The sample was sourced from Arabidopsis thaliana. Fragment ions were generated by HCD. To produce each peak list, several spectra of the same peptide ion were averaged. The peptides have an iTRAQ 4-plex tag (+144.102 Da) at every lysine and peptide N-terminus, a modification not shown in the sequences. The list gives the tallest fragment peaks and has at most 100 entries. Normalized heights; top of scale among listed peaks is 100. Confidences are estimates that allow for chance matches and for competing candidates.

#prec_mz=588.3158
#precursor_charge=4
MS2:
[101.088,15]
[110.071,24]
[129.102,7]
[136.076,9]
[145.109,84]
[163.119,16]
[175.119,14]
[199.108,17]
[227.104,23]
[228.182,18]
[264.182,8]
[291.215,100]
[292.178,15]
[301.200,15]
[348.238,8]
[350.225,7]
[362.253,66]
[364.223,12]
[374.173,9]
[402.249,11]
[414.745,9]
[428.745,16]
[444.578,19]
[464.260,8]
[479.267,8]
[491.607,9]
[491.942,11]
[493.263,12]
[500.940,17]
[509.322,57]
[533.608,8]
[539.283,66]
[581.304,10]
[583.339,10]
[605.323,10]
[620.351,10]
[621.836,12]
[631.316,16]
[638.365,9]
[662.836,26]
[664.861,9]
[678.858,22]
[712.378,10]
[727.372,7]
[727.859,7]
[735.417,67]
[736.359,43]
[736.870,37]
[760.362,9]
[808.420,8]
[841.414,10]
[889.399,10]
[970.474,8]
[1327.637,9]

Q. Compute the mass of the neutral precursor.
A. Evaluating 4 × (m/z − 1.00728) gives 2349.234 Da.

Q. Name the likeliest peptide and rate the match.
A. {"FYKEEEKNDPEFAK": 0.99}

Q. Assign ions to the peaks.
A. 136.076 -> imm Y | 145.109 -> whole tag | 199.108 -> internal PE-CO | 227.104 -> internal PE | 264.182 -> a1 | 291.215 -> y1 | 292.178 -> b1 | 362.253 -> y2 | 364.223 -> b3²⁺ | 374.173 -> internal PEF | 402.249 -> internal KE | 428.745 -> b4²⁺ | 493.263 -> b5²⁺ | 500.940 -> b8³⁺ | 509.322 -> y3 | 539.283 -> b9³⁺ | 620.351 -> y4-H2O | 631.316 -> internal EKND | 638.365 -> y4 | 735.417 -> y5 | 808.420 -> b9²⁺

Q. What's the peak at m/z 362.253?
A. Peak at m/z 362.253, assigned y2: the last 2 residues (AK), charge 1+.